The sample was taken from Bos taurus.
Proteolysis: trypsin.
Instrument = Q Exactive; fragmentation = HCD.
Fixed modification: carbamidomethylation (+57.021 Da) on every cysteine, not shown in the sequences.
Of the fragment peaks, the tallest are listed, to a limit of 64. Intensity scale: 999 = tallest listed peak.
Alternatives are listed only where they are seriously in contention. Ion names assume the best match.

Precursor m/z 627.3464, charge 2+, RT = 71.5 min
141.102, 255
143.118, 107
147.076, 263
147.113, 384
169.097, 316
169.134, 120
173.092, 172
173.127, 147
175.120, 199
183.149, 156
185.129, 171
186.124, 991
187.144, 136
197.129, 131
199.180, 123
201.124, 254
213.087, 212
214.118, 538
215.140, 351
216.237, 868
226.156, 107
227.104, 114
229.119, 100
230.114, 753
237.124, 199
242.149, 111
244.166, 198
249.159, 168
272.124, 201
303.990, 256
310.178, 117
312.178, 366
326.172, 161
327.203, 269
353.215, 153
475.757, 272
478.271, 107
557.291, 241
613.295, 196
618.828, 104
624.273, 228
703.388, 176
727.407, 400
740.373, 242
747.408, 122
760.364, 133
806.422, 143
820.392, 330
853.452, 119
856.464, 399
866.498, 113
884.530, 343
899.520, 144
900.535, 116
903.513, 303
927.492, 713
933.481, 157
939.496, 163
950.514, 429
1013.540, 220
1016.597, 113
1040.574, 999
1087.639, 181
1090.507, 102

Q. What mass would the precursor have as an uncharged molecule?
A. With 1.00728 as the proton mass, (m/z − 1.00728) × 2 = 1252.678 Da.

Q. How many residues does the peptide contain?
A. A total of 11 residues.

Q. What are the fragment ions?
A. {"y1+": 147.08, "a2+": 186.12, "b2+": 214.12, "y2-H2O+": 242.15, "b3-NH3+": 310.18, "int(DPL)": 326.17, "b3+": 327.20, "parent-NH3++": 618.83, "y6+": 727.41, "y8+": 927.49, "y9+": 1040.57}

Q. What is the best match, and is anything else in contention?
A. NVLAEVRDPLQ, secure

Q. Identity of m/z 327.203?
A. The peak at m/z 327.203 is assigned to b3+, which represents the first 3 residues (NVL), charge 1+.

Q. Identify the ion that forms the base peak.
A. The peak at m/z 1040.574 comes from y9+, that is, the last 9 residues (LAEVRDPLQ), charge 1+.